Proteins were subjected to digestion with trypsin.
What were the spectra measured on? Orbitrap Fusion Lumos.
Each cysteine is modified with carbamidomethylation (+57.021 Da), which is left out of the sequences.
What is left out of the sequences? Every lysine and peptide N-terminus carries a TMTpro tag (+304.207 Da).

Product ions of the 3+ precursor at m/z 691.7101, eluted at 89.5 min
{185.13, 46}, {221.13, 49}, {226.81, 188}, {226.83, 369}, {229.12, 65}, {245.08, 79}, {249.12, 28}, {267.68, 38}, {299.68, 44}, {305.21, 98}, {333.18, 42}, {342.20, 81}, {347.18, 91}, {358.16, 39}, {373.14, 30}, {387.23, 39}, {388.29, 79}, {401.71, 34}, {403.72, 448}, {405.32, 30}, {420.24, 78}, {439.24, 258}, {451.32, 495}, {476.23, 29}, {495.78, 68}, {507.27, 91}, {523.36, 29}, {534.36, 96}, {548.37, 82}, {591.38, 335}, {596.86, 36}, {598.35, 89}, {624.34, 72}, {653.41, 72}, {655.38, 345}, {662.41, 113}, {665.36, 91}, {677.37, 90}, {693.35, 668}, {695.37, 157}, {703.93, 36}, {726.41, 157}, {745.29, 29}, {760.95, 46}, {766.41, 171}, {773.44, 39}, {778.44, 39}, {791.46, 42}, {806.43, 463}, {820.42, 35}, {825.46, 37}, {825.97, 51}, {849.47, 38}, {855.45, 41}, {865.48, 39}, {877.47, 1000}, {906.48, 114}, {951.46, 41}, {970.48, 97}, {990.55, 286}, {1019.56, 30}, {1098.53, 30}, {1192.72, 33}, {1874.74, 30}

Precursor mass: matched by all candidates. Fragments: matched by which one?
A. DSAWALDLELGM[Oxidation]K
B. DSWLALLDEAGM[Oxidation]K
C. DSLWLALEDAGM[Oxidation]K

Answer: B, DSWLALLDEAGM[Oxidation]K. Match counts for b and y ions: 6 for A, 13 for B and 10 for C.

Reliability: 0.99
Fragment matches: 185.13 is int. LA | 229.12 is int. LD | 245.08 is int. DE | 267.68 is y2-CH4SO²⁺ | 299.68 is y2²⁺ | 305.21 is tag ion | 342.20 is int. LLD | 358.16 is int. LDE | 373.14 is int. DEAG | 420.24 is b1 | 451.32 is y1 | 507.27 is b2 | 534.36 is y2-CH4SO | 591.38 is y3-CH4SO | 598.35 is y2 | 655.38 is y3 | 662.41 is y4-CH4SO | 665.36 is a3 | 693.35 is b3 | 726.41 is y4 | 778.44 is a4 | 791.46 is y5-CH4SO | 806.43 is b4 | 849.47 is a5 | 855.45 is y5 | 877.47 is b5 | 906.48 is y6-CH4SO | 970.48 is y6 | 990.55 is b6 | 1019.56 is y7-CH4SO